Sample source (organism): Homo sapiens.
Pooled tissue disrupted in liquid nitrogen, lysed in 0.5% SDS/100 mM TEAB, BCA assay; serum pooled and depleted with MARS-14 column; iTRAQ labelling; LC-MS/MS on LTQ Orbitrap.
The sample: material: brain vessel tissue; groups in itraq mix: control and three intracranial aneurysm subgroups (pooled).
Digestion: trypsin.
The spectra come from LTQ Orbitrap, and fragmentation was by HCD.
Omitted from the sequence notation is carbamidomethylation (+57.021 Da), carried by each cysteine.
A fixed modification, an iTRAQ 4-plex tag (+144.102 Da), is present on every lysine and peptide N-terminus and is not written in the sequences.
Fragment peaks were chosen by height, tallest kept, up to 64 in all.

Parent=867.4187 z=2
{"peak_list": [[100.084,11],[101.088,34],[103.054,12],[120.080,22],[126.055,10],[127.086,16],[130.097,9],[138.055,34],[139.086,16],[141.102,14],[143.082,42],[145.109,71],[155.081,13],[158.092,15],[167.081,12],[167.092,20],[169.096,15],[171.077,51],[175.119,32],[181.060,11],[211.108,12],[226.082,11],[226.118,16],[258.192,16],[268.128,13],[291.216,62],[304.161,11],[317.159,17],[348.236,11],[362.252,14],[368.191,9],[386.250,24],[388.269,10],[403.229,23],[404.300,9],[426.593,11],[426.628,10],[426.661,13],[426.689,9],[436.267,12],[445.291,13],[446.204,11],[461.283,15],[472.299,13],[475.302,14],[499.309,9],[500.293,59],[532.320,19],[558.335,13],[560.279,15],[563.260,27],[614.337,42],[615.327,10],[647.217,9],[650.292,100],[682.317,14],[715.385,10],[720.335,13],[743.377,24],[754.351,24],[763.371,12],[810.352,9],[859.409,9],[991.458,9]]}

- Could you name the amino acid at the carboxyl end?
  Arginine [R].

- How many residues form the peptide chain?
  Its length is 13 residues.

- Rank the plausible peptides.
  - LQNNENNISCVER, 99%

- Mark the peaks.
  175.119 (y(1)), 304.161 (y(2)), 403.229 (y(3)), 563.260 (y(4)), 650.292 (y(5)), 763.371 (y(6)), 991.458 (y(8)), 258.192 (b(1)), 386.250 (b(2)), 500.293 (b(3)), 614.337 (b(4)), 743.377 (b(5)), 158.092 (y(1)-NH3), 859.409 (y(7)-H2O), 472.299 (a(3)), 715.385 (a(5)), 145.109 (tag ion)

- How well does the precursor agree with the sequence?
  Expected m/z 867.4215; deviation -3.2 ppm.

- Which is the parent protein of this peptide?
  Complement factor H-related protein 1 (CFHR1, Q03591), residues 120 to 132; it is shared, with other genes numbering 1.

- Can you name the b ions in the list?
  b1, b2, b3, b4 and b5.

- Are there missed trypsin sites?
  None were missed.